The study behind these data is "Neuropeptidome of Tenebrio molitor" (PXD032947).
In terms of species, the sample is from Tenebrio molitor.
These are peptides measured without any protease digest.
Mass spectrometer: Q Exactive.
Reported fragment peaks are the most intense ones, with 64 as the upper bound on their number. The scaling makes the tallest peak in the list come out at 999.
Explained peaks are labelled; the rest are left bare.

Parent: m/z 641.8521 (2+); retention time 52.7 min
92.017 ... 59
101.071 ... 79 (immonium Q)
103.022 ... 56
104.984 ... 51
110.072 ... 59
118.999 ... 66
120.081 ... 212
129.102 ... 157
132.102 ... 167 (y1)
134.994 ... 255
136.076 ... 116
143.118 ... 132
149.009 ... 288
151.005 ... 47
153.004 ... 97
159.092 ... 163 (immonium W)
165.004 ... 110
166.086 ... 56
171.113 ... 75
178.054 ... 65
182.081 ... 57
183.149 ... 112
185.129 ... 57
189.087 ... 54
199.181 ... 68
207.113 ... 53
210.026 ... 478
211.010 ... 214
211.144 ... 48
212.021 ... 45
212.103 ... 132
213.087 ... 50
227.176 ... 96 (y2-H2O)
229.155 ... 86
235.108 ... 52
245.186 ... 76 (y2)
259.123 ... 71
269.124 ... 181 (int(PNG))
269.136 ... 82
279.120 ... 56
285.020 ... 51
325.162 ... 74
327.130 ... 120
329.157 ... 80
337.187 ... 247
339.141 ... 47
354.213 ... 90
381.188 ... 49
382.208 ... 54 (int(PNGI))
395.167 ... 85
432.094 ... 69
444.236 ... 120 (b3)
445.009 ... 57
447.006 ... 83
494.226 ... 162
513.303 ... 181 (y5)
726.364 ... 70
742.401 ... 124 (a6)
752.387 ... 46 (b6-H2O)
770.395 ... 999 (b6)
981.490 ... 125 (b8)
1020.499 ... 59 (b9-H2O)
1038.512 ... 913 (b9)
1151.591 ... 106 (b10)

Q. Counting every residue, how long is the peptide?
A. Residue count: 11.

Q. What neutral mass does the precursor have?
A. 1281.690 Da; that is (m/z − 1.00728) times 2.

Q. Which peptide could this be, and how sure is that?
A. WTRPTQPNGIL (secure)

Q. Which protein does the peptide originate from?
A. Fibronectin type-III domain-containing protein (GEV33_011733, A0A8J6LFN4), residues 241 to 251.